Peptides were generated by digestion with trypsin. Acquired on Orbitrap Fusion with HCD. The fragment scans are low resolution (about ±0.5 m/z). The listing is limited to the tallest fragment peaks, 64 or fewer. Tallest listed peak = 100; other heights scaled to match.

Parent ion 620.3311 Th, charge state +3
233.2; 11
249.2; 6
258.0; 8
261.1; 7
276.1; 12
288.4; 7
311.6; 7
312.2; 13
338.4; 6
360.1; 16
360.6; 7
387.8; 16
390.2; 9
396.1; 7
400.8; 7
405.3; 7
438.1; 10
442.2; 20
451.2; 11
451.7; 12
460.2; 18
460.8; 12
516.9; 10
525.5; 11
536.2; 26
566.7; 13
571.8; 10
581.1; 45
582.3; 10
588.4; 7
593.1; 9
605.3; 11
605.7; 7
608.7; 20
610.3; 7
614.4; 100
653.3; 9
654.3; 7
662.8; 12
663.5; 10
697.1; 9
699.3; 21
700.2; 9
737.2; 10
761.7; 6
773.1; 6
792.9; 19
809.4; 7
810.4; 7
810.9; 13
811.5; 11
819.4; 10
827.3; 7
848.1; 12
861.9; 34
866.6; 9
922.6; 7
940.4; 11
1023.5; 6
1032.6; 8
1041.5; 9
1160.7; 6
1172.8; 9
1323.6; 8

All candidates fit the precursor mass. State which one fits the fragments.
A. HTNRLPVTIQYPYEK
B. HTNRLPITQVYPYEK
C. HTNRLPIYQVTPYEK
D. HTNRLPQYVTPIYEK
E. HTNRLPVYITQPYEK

HTNRLPVTIQYPYEK, choice A. Matched b and y ions: 18 for A, 12 for B, 9 for C, 8 for D and 10 for E.

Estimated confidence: 99%
Peak labels: 258.0 is y2-H2O, 276.1 is y2, 311.6 is b5 2+, 360.1 is b6 2+, 387.8 is b10 3+, 400.8 is b7-H2O 2+, 442.2 is b11 3+, 451.2 is b8-H2O 2+, 460.2 is b8 2+, 516.9 is b9 2+, 536.2 is y4, 571.8 is b10-H2O 2+ or b14 3+, 581.1 is b10 2+, 605.3 is b5-NH3, 610.3 is y10-H2O 2+, 614.4 is prec-H2O 3+, 653.3 is b11-H2O 2+, 662.8 is b11 2+, 699.3 is y5, 700.2 is y5 13C, 792.9 is b13 2+, 809.4 is y6-H2O, 810.9 is y13 2+, 827.3 is y6, 848.1 is b14-H2O 2+, 861.9 is y14 2+, 940.4 is y7, 1023.5 is y8-H2O, 1032.6 is b9, 1041.5 is y8, 1160.7 is b10, 1323.6 is b11